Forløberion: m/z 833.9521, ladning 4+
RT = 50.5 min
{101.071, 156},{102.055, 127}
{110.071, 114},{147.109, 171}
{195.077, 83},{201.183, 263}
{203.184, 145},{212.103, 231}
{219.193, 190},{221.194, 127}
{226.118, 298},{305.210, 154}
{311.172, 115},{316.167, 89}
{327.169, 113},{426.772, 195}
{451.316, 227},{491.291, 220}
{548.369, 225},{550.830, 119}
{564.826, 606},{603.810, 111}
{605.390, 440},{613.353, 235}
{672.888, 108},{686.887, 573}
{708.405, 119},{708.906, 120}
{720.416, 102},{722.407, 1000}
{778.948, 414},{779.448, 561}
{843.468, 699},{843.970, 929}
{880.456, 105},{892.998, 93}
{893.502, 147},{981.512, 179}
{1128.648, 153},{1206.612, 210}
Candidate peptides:
#1 (itraq8)-K(itraq8)DEFPFALEVQTLPQTC(cam)DGPK(itraq8) [99%]
Elemental formula: C129[13C]21H238N35[15N]3O44S
Theoretical neutral mass: 3331.7890 Da
Precursor mass error: -2.9 ppm
Bond coverage: 15 of 20
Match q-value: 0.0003
Annotated peaks: 451.316 = y1; 548.369 = y2; 605.390 = y3; 720.416 = y4; 880.456 = y5; 1206.612 = y8; 603.810 = y8++; 426.772 = b2++; 491.291 = b3++; 1128.648 = b4; 564.826 = b4++; 613.353 = b5++; 686.887 = b6++; 722.407 = b7++; 778.948 = b8++; 843.468 = b9++; 892.998 = b10++; 226.118 = PQ internal; 316.167 = PFA internal; 101.071 = imm(Q); 102.055 = imm(E); 305.210 = tag ion; 779.448 = b8++ iso1; 843.970 = b9++ iso1; 893.502 = b10++ iso1

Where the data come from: The sample derives from Capra hircus. Sample details: strain: Anhui white goat; material: ovary; itraq mix: prepubertal and pubertal ovaries. Digestion of the proteins employed trypsin. Measurements were performed with Q Exactive HF as the instrument.